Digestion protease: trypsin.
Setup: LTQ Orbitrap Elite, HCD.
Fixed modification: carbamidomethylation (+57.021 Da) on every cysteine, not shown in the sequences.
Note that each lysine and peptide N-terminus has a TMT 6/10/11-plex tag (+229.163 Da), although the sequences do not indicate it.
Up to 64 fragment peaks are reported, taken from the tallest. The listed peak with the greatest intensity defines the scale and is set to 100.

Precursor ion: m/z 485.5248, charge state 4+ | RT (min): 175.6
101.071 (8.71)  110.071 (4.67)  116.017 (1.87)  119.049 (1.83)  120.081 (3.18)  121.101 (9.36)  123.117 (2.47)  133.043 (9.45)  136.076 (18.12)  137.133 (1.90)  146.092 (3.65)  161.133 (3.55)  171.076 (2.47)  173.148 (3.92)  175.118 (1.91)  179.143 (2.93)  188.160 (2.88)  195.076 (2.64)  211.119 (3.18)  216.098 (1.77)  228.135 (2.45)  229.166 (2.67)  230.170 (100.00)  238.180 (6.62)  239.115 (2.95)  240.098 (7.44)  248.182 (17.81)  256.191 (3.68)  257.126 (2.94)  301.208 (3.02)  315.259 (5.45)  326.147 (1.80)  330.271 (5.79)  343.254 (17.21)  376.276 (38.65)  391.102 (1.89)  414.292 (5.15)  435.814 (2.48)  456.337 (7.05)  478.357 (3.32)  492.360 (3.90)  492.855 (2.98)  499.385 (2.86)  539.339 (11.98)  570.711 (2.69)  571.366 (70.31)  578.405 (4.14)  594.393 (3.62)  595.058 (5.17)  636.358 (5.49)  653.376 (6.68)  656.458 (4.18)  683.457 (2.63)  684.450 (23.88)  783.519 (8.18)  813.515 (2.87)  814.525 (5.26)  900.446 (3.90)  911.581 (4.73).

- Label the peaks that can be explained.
  immonium Q: 101.071
immonium C(cam): 133.043
immonium Y: 136.076
int. QS: 216.098
int. VQ: 228.135
intact tag: 230.170
int. QQ: 257.126
a1: 315.259
b1: 343.254
y1: 376.276
b2: 456.337
y2: 539.339
b3: 571.366
y3-17: 636.358
y3: 653.376
a4: 656.458
b4: 684.450
b5: 783.519
y5: 900.446
b6: 911.581

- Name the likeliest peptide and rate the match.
  LLDLVQQSCNYK (99%)

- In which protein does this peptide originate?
  NHP2-like protein 1 (Snu13, Q9D0T1), residues 22 to 33.

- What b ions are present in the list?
  b1, b2, b3, b4, b5 and b6.